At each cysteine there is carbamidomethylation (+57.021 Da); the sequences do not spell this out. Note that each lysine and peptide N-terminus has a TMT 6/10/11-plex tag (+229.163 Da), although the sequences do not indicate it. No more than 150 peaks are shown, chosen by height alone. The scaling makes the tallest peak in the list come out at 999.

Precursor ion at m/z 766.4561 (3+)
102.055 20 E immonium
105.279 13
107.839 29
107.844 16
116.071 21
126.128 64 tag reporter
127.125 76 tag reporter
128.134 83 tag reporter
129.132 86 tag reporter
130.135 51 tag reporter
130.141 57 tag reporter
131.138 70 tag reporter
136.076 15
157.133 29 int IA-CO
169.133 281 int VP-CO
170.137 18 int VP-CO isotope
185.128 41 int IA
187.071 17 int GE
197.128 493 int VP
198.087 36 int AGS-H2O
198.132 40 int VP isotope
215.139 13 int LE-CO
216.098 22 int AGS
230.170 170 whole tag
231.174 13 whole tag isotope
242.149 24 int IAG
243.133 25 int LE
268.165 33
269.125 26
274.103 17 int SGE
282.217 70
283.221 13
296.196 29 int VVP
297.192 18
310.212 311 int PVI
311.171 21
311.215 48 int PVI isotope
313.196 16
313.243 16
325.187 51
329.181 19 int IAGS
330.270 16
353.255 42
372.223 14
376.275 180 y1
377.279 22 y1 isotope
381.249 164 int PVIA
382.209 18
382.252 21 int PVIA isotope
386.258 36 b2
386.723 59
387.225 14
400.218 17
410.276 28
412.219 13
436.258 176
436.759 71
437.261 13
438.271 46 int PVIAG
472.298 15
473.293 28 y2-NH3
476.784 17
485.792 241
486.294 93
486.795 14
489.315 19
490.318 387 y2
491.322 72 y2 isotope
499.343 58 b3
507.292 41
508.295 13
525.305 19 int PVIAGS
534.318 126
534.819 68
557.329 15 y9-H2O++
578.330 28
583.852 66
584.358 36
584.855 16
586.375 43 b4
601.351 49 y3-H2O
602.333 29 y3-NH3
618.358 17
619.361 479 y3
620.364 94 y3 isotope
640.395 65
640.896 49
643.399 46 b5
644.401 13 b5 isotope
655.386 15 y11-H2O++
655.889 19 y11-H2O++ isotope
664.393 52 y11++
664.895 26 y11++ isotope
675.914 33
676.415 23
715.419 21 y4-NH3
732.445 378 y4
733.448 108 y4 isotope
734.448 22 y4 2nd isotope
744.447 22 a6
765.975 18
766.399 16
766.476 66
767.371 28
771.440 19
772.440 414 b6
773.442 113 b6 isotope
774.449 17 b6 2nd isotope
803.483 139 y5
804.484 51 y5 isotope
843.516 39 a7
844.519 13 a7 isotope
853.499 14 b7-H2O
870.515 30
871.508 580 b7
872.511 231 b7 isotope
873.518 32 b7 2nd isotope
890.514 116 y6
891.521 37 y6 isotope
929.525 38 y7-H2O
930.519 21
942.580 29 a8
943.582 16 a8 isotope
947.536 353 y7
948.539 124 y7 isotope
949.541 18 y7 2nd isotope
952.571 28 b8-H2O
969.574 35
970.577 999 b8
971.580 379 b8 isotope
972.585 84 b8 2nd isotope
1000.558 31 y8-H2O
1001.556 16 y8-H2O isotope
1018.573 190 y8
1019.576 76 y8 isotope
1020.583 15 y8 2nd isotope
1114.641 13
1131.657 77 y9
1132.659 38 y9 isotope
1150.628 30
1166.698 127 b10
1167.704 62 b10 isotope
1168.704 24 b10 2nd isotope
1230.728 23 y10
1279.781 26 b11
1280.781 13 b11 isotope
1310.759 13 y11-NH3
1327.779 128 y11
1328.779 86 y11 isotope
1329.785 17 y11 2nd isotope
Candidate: GVLSGEVVPVIAGSALENK
Confidence: 0.99
Mods: only the fixed ones; Explained intensity: 82%; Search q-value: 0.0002; Protein match: Elongation factor G (fusA, A0A6P1ZPD8); Species: Oceanidesulfovibrio marinus; Residues the ladder does not order: G1-V2

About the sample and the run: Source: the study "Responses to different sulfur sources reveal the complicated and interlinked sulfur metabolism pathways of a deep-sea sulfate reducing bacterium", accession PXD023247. The sample was obtained from Oceanidesulfovibrio marinus. Experimental condition: run type: fraction series; strain: CS1; material: cells. Proteolysis was carried out with trypsin. The instrument in this experiment was Q Exactive Plus; ions were fragmented by HCD.